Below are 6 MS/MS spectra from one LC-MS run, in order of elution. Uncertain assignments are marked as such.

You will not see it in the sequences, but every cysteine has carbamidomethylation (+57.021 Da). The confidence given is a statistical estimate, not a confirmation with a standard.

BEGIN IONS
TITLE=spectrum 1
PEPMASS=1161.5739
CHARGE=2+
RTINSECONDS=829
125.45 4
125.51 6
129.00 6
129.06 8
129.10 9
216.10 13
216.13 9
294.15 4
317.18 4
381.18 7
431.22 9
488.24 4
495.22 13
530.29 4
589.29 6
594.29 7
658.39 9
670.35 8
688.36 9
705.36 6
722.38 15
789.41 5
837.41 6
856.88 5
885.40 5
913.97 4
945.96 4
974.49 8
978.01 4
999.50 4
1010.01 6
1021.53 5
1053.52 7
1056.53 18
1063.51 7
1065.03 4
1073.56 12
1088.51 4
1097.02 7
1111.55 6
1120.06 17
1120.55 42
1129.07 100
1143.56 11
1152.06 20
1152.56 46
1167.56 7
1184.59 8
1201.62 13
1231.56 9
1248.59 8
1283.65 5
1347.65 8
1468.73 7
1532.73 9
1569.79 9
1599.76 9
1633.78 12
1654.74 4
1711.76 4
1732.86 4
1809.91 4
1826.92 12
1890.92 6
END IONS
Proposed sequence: NTSKGTVTGQVQGPEDKVNSM[Oxidation]K selected as M+1 99%
Modifications: oxidation on M21; Calculated monoisotopic mass: 2320.1329 Da; Matched intensity: 78%; Protein: Acylphosphatase-2 (ACYP2, P14621)
Marked peaks:
1129.07,precursor-CH4SO++
1152.56,precursor-NH3++
1152.06,precursor-H2O++
1056.53,b11-NH3
722.38,y6
495.22,y4
1201.62,b12
216.10,b2
1073.56,b11
1633.78,y15
1826.92,b18
431.22,b4
216.13,SK internal
1532.73,y14
688.36,b7
129.10,y1-H2O
1231.56,y11-NH3
1599.76,b16
658.39,y6-CH4SO
1569.79,y15-CH4SO
670.35,b7-H2O
974.49,b10
1248.59,y11
1184.59,b12-NH3
1347.65,y12
1063.51,y9
1053.52,y20++
594.29,y5
1468.73,y14-CH4SO
381.18,y3
589.29,b6
1010.01,y19++
705.36,y6-NH3
1890.92,y18
837.41,y7
789.41,b8
1283.65,y12-CH4SO
1021.53,y20-CH4SO++
488.24,b5
978.01,y19-CH4SO++
530.29,y5-CH4SO
317.18,y3-CH4SO
945.96,y18++
913.97,b18++
1732.86,y16
294.15,y2
999.50,y9-CH4SO

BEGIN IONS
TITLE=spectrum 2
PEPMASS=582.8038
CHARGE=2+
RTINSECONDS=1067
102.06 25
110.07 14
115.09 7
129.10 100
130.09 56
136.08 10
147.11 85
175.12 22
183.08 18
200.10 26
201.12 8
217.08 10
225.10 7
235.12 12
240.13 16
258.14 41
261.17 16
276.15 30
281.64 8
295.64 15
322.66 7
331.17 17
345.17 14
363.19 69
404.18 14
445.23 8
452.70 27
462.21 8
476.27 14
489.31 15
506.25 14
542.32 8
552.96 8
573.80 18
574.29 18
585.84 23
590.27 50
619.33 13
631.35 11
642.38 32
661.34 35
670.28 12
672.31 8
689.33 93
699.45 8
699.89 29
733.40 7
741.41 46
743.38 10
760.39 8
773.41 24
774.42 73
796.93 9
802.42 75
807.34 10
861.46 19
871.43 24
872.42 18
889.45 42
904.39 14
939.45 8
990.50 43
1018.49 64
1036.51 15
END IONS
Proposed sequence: RSW[Dioxidation]QVISEK 85%; else something else 15%
Modifications: dioxidation on W3; Calculated monoisotopic mass: 1163.5935 Da; Matched intensity: 66%; Protein: Titin (TTN, Q8WZ42)
Marked peaks:
129.10,y1-H2O
689.33,b5
147.11,y1
802.42,b6
774.42,a6
363.19,y3
1018.49,b8
130.09,y1-NH3
590.27,b4
990.50,a8
889.45,b7
258.14,y2-H2O
661.34,a5
276.15,y2
102.06,imm(E)
871.43,b7-H2O
861.46,a7
574.29,precursor-NH3++
573.80,precursor-H2O++
872.42,b7-NH3
295.64,b4++
345.17,b5++
476.27,y4
217.08,SE internal
462.21,b3
445.23,b7++
672.31,b5-NH3
201.12,IS internal

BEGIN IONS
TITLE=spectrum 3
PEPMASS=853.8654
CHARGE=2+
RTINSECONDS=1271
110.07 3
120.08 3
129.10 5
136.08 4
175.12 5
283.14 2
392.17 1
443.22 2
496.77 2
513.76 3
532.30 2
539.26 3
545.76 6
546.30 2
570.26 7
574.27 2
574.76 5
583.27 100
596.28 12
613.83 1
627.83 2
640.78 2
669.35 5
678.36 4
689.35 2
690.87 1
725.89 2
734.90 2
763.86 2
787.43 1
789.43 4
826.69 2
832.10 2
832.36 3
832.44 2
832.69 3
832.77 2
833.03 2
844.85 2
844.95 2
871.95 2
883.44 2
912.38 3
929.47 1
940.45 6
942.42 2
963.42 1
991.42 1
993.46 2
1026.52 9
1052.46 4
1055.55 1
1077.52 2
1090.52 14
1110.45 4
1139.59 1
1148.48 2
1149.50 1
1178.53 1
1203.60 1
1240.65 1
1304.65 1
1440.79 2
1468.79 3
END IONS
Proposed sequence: FYDDPRSNDGNSYR selected as M+1 70%; else something else 30%
Marked peaks:
583.27,y10++
596.28,y5
570.26,PRSND internal
175.12,y1
574.76,y10-NH3++
1110.45,b9
136.08,imm(Y)
539.26,y4
912.38,y8
120.08,imm(F)
283.14,a2
844.85,precursor-NH3++
574.27,y10-H2O++
640.78,y11++

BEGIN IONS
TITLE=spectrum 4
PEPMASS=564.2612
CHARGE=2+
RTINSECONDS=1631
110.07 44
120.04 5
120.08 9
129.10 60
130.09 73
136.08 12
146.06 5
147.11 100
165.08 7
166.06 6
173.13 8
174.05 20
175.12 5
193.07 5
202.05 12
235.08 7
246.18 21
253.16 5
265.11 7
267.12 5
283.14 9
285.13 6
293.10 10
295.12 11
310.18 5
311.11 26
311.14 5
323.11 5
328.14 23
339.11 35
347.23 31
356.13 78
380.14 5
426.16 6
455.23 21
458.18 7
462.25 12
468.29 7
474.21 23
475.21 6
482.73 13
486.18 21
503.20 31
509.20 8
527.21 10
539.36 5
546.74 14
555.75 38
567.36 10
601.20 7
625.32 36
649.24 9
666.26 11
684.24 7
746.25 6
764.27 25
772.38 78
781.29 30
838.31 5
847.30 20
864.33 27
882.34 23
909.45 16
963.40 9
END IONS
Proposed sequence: W[Dioxidation]HFYDTVK 90%
Modifications: dioxidation on W1; Calculated monoisotopic mass: 1126.5084 Da; Matched intensity: 69%; Protein: Succinate dehydrogenase [ubiquinone] flavoprotein subunit, mitochondrial (SDHA, P31040)
Marked peaks:
147.11,y1
772.38,y6
356.13,b2
130.09,y1-NH3
129.10,y1-H2O
110.07,imm(H)
555.75,precursor-NH3++
625.32,y5
347.23,y3
503.20,b3
781.29,b5
864.33,b6-H2O
328.14,a2
882.34,b6
246.18,y2
455.23,y7++
909.45,y7
462.25,y4
136.08,imm(Y)
666.26,b4
527.21,FYDT internal
283.14,FY-CO internal
963.40,b7-H2O
120.08,imm(F)
475.21,a3
285.13,HF internal
426.16,FYD internal
380.14,YDT internal
311.14,FY internal

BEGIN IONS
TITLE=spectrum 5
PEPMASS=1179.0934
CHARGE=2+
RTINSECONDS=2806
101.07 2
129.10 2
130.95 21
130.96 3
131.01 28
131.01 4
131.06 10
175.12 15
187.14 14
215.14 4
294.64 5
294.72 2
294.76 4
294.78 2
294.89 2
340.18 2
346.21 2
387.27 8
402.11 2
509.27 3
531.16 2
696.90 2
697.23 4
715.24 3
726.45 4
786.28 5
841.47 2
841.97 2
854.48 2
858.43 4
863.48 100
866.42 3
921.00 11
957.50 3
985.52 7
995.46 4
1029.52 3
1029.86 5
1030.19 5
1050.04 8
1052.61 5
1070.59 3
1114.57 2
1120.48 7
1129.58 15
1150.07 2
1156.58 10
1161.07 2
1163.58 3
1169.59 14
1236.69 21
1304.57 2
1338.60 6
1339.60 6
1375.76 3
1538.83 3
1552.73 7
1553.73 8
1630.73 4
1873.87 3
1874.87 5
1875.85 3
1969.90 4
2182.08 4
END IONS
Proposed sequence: GAEEEDGIYRPSPAGTPLELVR selected as M+1 99%
Modifications: none; Calculated monoisotopic mass: 2355.1707 Da; Matched intensity: 50%; Protein: Striated muscle preferentially expressed protein kinase (SPEG, Q15772)
Marked peaks:
863.48,y16++
1236.69,y12
175.12,y1
1169.59,precursor-H2O++
921.00,y17++
387.27,y3
1050.04,y19++
1120.48,b10
985.52,y18++
1052.61,y10
726.45,y6
1969.90,b19
1630.73,b16
1538.83,y14-NH3
1375.76,y13-NH3
696.90,y13++
1304.57,b12
854.48,y16-H2O++
101.07,a2
1150.07,y21++
340.18,PLE internal

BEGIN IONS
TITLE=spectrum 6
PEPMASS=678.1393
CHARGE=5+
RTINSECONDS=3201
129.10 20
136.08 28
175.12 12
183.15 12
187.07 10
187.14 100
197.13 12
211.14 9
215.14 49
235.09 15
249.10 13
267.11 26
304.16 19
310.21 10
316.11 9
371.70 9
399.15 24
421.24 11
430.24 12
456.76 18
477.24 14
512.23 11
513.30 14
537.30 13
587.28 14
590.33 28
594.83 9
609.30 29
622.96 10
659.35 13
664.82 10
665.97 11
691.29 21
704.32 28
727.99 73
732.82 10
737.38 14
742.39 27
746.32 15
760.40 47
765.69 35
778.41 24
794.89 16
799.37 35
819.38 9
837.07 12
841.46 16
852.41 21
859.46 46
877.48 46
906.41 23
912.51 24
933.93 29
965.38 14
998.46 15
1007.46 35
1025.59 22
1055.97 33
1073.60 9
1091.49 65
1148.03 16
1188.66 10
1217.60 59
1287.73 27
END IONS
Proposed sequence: EHPILSTVITIADEYDDKQPLTSKEEEER selected as M+1 99%
Modifications: none; Calculated monoisotopic mass: 3384.6573 Da; Matched intensity: 78%; Protein: Sodium/calcium exchanger 1 (SLC8A1, P32418)
Marked peaks:
187.14,IT-CO internal
727.99,y18+++
1091.49,y18++
1217.60,y10
215.14,IT internal
760.40,b14++
859.46,b8-H2O
877.48,b8
1007.46,y8
765.69,y19+++
799.37,y20+++
1055.97,y17++
933.93,y15++
609.30,y10++
136.08,imm(Y)
590.33,b5
704.32,y17+++
267.11,b2
778.41,b7
906.41,y7
691.29,y5
852.41,y14++
304.16,y2
1148.03,y19++
794.89,y13++
998.46,y16++
477.24,b4
737.38,y12++
537.30,b10-H2O++
659.35,b6-H2O
249.10,b2-H2O
183.15,PI-CO internal
175.12,y1
430.24,b8-H2O++
837.07,y21+++
197.13,IT-H2O internal
665.97,y16+++
664.82,y11-NH3++
622.96,y15+++
187.07,AD internal
211.14,PI internal
819.38,y6
1073.60,b10-H2O
316.11,ADE internal

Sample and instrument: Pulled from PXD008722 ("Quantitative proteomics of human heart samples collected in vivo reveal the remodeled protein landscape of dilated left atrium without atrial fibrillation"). Sample from Homo sapiens. Tissue homogenized, TCA precipitated, reduced/alkylated, Lys-C/trypsin in-solution digest, C18 SepPak desalting, high-pH reversed-phase prefractionation into 12 fractions; nano-LC C18 1 h gradient, Q Exactive HF, positive ESI, data-dependent Top12 HCD. enzyme=trypsin. Acquired with HCD fragmentation.